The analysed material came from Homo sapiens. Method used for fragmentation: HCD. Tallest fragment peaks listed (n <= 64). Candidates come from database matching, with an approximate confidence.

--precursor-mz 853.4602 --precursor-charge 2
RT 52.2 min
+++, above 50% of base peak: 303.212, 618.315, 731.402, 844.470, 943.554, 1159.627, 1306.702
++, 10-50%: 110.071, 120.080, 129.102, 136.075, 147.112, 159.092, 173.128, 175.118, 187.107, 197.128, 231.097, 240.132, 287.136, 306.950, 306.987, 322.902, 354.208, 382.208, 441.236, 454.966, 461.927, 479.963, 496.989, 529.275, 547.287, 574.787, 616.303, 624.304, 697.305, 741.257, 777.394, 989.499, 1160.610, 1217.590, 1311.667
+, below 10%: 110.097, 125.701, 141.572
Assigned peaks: y1 +R at 175.118 | y2 +K at 303.212 | y5 +AED at 618.315 | y6 +L at 731.402 | y8 +VI at 943.554 | y11 +FSE at 1306.702 | b6 at 547.287 | b12 at 1159.627 | b5-H2O at 382.208 | b6-H2O at 529.275 | b7-H2O at 616.303 | internal GTGA at 287.136 | imm(F) at 120.080
Interpretation: LGTGAFSEVILAEDKR
How sure: secure, 99%
Theoretical neutral mass: 1704.9046 Da
Mass error: +0.7 ppm
Bonds covered: 8 of 15
Neutral mass: 1704.906 Da